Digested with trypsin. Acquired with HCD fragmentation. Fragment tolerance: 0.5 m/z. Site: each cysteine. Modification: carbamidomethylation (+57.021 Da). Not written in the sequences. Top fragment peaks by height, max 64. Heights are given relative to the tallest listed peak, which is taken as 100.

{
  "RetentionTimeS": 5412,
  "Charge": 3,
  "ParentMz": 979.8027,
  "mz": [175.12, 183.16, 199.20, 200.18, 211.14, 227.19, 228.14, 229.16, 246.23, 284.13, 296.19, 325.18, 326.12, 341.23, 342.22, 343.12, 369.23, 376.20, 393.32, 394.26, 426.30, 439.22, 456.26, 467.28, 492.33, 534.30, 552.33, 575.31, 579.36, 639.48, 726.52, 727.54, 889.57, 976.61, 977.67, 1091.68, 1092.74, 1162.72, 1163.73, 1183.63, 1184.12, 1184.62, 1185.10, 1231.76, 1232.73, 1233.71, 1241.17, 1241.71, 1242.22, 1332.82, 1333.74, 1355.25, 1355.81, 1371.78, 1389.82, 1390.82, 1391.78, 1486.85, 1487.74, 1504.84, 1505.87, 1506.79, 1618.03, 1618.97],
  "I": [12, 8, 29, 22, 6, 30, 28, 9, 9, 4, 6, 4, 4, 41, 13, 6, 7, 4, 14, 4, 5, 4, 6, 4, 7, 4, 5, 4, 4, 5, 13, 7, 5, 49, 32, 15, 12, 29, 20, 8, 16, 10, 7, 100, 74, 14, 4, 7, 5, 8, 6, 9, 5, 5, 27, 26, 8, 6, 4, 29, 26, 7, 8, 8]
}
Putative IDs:
  (carb)-GGAHPCPRGSANQRAPCWPSAAPAPPAR (35%)
Fragment matches:
175.12: y1
246.23: y2
1355.25: y25++
467.28: b9++
1091.68: b11
325.18: y3-H2O
326.12: y3-NH3
211.14: b3-H2O
1092.74: b11 iso1